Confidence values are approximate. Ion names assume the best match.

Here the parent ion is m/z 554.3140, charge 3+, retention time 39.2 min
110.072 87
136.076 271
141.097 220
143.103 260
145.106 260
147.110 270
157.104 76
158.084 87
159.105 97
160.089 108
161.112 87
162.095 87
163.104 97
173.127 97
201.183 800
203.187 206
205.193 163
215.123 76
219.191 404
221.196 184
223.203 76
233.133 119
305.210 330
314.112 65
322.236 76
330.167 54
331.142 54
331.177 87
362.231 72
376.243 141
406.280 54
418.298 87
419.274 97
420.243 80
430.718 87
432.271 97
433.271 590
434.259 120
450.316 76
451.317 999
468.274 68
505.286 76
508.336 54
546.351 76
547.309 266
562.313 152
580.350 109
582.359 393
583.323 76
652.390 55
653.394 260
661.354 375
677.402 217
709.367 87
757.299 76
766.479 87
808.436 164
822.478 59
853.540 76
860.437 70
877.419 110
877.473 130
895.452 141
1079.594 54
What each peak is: 305.210 = cleaved tag | 433.271 = b1 | 451.317 = y1 | 547.309 = b2 | 582.359 = y2 | 653.394 = y3 | 661.354 = b3 | 766.479 = y4 | 895.452 = b5
Plausible peptides:
#1 [+304.2054]-QNNFSLAMK[+304.2054] (99%)
Modifications: an iTRAQ 8-plex tag on the N-terminus and an iTRAQ 8-plex tag on K9 | Monoisotopic mass: 1659.9228 Da | Share of listed intensity explained: 33% | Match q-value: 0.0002 | From protein: DNA-dependent protein kinase catalytic subunit (PRKDC, P78527) | Protein's organism: Homo sapiens | Observed mass: 1659.920 Da | Residues the ladder does not order: F4-S5

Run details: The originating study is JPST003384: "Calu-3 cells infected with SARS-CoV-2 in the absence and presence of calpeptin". The sample was obtained from Homo sapiens. The sample: strain: Calu-3; material: cells. Protease for the digest: trypsin. What were the spectra measured on? TripleTOF 5600.